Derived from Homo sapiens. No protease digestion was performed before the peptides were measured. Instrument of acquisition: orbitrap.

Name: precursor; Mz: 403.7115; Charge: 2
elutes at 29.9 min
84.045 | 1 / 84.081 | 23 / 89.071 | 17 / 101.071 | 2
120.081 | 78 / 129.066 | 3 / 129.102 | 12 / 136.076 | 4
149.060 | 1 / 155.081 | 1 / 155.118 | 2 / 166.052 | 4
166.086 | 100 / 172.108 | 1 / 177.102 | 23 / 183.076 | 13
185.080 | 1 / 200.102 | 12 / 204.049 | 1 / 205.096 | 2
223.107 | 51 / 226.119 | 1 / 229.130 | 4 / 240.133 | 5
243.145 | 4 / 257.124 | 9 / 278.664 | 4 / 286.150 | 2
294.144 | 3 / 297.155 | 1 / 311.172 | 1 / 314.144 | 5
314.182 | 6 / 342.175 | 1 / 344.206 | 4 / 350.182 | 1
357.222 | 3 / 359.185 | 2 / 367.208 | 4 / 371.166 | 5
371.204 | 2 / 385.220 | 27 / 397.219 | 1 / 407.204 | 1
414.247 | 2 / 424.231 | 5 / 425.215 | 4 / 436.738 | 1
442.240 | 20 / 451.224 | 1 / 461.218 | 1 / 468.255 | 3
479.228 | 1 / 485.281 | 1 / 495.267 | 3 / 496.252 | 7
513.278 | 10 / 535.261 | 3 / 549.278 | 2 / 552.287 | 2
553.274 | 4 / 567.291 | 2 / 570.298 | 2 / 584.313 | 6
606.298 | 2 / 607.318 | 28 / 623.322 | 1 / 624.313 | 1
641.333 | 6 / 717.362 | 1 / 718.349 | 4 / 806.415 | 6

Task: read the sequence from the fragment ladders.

Since the precursor at m/z 403.7115 has charge 2+, its neutral mass is 805.408 Da.

y series, reading in from the C-terminus, initial value water plus a proton (19.018):
y1 166.086: +147.068 = F
y2 223.107: +57.021 = G
y3 294.144: +71.037 = A
y ion 479.228: +185.084 = a gap that may be A + N, or G + Q (this step gives no order)
y ion 607.318: +128.090 = K
Subtracting the last y ion from MH+: 199.10 = a gap that may be A + Q (this step gives no order)

b series, reading in from the N-terminus, initial value a proton (1.007):
b2 200.102: +199.095 = a gap that may be A + Q (this step gives no order)
b4 385.220: +185.118 = a gap that may be G + K (this step gives no order)
b5 442.240: +57.020 = G
b6 513.278: +71.038 = A
b7 584.313: +71.035 = A
b8 641.333: +57.020 = G
Subtracting water and the last b ion from MH+: 147.07 = F

Across the two ladders, b 385.220 to the complement of y 479.228: 57.03 = G

These steps get as far as (199.095 Da)KGGAAGF, leaving the gaps open.

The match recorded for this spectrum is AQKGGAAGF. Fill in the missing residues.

199.095 Da is AQ, whose residues add up to 199.096.
Whole peptide: calculated 805.408 Da, measured 805.408.

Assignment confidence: 99%
Peak annotations: 166.09: y1+, 120.08: Imm-F, 223.11: y2+, 607.32: y7+, 385.22: b4+, 84.08: Imm-K-NH3, 442.24: b5+, 183.08: b2-NH3+, 200.10: b2+, 513.28: b6+, 257.12: internal-GGAA, 496.25: b6-NH3+, 641.33: b8+, 806.42: precursor+, 314.18: internal-QKG, 584.31: b7+, 424.23: b5-H2O+, 425.22: b5-NH3+, 367.21: b4-H2O+, 718.35: y8-NH3+, 243.15: internal-KGG, 129.07: internal-GA, 357.22: a4+, 495.27: b6-H2O+, 294.14: y3+, 567.29: b7-NH3+, 371.20: internal-QKGG, 414.25: a5+, 101.07: Imm-Q, 205.10: y2-H2O+, 485.28: a6+, 479.23: y6+, 623.32: b8-H2O+, 624.31: b8-NH3+, 311.17: b3-NH3+, 172.11: a2+, 84.05: Imm-Q-NH3